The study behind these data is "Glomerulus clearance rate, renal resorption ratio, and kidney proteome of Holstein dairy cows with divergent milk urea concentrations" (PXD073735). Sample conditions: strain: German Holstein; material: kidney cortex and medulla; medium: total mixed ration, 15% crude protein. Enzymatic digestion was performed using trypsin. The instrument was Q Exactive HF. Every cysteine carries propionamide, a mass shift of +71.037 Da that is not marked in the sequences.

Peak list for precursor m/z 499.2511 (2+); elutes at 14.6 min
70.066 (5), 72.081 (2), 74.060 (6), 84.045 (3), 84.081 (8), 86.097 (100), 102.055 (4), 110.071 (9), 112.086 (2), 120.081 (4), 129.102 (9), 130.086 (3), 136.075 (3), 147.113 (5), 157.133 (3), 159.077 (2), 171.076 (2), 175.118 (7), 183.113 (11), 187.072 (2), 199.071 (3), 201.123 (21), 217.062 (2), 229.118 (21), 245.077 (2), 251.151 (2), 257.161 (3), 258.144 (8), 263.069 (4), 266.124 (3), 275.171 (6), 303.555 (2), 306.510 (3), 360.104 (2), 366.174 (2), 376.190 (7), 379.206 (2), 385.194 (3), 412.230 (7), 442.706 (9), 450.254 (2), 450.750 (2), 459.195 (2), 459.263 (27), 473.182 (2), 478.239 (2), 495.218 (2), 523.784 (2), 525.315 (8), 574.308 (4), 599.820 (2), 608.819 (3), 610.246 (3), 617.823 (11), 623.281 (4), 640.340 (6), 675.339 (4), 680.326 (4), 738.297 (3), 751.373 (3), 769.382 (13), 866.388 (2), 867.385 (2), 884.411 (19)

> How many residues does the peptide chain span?
Residues: 8.

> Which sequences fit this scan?
LDEDLHQK
Match confidence: very strong, 99%
Other possibilities: nothing close

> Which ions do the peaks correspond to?
immonium E-H2O at 84.045; immonium K-NH3 at 84.081; immonium L/I at 86.097; immonium E at 102.055; immonium H at 110.071; y1-H2O at 129.102; y1-NH3 at 130.086; y1 at 147.113; a2 at 201.123; b2 at 229.118; int. DE at 245.077; int. LH at 251.151; y2-H2O at 257.161; y2-NH3 at 258.144; int. HQ at 266.124; y2 at 275.171; int. DED at 360.104; int. DLH at 366.174; y6-H2O++ at 376.190; int. LHQ at 379.206; y6++ at 385.194; y3 at 412.230; y7++ at 442.706; int. EDLH at 495.218; y4 at 525.315; y5 at 640.340; y6-H2O at 751.373; y6 at 769.382; y7-NH3 at 867.385; y7 at 884.411

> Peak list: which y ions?
y1, y2, y3, y4, y5, y6 and y7.

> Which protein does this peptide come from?
Phenazine biosynthesis-like domain-containing protein (PBLD, Q2HJF4), residues 30 to 37.